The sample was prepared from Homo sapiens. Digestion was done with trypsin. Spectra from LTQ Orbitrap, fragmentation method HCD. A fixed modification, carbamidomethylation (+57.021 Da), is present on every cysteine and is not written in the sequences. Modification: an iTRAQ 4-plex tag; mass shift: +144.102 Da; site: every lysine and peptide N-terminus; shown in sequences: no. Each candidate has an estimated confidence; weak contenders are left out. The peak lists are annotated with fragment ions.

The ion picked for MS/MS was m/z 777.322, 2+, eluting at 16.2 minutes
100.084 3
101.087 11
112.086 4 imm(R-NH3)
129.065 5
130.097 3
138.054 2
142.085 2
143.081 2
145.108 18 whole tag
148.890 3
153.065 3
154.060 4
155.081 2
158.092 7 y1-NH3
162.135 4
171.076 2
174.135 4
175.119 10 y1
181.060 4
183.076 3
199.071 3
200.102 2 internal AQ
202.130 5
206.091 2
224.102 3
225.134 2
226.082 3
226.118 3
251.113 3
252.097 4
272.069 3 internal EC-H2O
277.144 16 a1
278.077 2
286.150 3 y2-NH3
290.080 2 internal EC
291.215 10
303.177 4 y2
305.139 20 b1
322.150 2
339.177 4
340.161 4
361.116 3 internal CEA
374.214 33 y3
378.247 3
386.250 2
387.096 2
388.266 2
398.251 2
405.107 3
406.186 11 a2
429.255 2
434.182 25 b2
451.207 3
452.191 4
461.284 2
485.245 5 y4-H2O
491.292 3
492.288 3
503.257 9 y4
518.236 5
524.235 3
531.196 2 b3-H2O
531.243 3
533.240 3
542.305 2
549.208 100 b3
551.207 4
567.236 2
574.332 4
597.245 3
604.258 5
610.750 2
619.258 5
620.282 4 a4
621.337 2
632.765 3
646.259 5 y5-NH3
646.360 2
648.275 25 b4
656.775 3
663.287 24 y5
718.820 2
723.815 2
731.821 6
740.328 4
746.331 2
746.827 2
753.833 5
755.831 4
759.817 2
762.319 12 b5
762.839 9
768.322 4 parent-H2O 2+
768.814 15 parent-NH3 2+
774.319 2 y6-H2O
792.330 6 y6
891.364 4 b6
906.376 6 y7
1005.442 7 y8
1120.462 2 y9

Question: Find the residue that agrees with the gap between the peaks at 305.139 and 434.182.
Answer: The two peaks differ by 129.043; this matches glutamate (E), residue mass 129.043.

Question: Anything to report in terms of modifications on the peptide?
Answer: None.

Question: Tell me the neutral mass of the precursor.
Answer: (m/z − 1.00728) × 2 = 1552.629 Da.

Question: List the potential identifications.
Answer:
1. CEDVNECEAQR [high]

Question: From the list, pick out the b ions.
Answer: b1, b2, b3, b4, b5 and b6.

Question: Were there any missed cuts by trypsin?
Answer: The peptide contains none.

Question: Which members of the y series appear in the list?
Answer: y1, y2, y3, y4, y5, y6, y7, y8 and y9.